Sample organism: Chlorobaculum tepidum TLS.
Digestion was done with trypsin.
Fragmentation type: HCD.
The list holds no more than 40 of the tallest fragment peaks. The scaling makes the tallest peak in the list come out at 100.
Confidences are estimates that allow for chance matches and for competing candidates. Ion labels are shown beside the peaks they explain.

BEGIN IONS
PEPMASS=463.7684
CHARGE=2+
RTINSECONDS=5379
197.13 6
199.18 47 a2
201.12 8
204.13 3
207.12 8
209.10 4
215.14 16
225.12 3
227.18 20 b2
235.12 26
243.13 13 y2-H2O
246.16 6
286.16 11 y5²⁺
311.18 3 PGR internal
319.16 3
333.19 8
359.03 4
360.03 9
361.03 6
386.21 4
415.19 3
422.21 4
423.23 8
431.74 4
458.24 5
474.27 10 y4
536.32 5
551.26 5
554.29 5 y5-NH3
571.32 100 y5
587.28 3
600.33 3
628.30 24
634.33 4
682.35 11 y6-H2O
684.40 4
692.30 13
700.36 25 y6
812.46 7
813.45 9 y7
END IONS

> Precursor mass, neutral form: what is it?
Neutral mass = 2 × (m/z − 1.00728) = 925.522 Da.

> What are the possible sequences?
{"LLEPGREL": "high, 99%"}

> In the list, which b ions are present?
b2.